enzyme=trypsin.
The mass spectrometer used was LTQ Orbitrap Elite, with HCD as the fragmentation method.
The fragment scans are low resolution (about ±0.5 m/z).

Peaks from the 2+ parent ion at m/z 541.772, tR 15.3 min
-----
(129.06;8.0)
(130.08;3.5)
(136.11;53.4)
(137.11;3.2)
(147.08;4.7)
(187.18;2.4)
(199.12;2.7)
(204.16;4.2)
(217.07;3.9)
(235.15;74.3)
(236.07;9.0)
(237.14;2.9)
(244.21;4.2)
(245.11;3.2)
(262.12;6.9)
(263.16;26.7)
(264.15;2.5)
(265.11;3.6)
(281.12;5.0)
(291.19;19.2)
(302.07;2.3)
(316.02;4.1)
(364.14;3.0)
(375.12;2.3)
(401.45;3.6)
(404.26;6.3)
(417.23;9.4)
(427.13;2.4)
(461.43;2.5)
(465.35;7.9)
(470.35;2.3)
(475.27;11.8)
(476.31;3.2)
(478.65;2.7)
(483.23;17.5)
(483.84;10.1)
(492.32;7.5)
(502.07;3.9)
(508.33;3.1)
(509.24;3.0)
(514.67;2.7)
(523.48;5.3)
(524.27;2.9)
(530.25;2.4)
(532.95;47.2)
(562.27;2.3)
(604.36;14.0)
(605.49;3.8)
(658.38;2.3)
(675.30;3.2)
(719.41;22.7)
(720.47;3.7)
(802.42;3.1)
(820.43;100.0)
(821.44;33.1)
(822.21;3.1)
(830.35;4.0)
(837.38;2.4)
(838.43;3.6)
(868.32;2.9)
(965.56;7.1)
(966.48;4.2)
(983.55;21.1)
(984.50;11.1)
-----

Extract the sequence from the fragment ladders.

For the precursor at m/z 541.772 in charge state 2+, the neutral mass is 1081.529 Da.

y series, C-terminal residue first, counted from water plus a proton (19.018):
y1 147.08: +128.06 = K/Q
y2 204.16: +57.08 = G
y3 291.19: +87.03 = S
y4 404.26: +113.07 = L/I
y5 475.27: +71.01 = A
y6 604.36: +129.09 = E
y7 719.41: +115.05 = D
y8 820.43: +101.02 = T
y9 983.55: +163.12 = Y
MH+ exceeds the last y ion by 98.99, corresponding to V

The b ions, taken from the N-terminus, build up from a proton (1.007):
b2 263.16: +262.15 = perhaps D + F, or D + M(+15.99), or M + M, or V + Y (order unknown)
b3 364.14: +100.98 = T

The matched sequence, VYTDEAISGK, has a theoretical mass of 1081.529 Da. Note that the steps do not separate L from I or K from Q.

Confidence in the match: 0.99
Assigned peaks:
ion	m/z
y1	147.08
y2	204.16
y3	291.19
y4	404.26
y5	475.27
y6	604.36
y7	719.41
y8	820.43
y9	983.55
b2	263.16
b3	364.14
y2-NH3	187.18
y8-H2O	802.42
y9-H2O	965.56
y9-H2O(2+)	483.23
a2	235.15
parent-H2O(2+)	532.95
immonium Y	136.11
y5+i	476.31
y6+i	605.49
y7+i	720.47
y8+i	821.44
y9+i	984.50